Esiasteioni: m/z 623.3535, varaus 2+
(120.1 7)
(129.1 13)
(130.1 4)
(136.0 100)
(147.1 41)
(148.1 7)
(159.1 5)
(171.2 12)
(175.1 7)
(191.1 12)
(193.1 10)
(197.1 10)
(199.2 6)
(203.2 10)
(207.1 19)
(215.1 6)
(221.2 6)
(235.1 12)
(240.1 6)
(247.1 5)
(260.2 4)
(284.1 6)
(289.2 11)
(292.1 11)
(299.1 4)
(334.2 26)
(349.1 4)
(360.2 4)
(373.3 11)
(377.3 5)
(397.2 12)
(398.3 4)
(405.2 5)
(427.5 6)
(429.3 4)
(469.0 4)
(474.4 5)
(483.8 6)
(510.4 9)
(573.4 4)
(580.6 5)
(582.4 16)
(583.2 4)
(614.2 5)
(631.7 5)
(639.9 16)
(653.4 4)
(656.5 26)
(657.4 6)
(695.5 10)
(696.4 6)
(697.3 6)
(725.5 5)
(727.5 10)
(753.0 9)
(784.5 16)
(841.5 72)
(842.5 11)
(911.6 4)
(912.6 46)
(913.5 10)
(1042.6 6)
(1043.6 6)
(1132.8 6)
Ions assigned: {"y1-H2O": 129.1, "imm Y": 136.0, "y1": 147.1, "imm W": 159.1, "b2": 171.2, "y2": 260.2, "b3": 334.2, "y3": 373.3, "a4": 377.3, "b4": 405.2, "y5": 656.5, "y5 M+1": 657.4, "y6": 727.5, "y7": 784.5, "y8": 841.5, "y8 M+1": 842.5, "y9": 912.6, "y9 M+1": 913.5, "y11": 1132.8}
First choice: IGYAGGAPWLIK [almost certain, 99%]
Modified residues: none
Matched intensity: 56%
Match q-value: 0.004
Neutral mass: 1244.692 Da
Order not fixed by the main ion series: P8-W9

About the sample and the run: Species listed for the study: Rhizobium sp. Leaf68 and Sphingomonas sp. Leaf257. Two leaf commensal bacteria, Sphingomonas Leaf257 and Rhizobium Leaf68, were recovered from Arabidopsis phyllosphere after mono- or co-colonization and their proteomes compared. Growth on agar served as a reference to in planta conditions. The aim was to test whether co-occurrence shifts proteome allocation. The proteins had been digested by trypsin. Setup: Orbitrap Fusion, HCD. The fragment scans are low resolution (about ±0.5 m/z).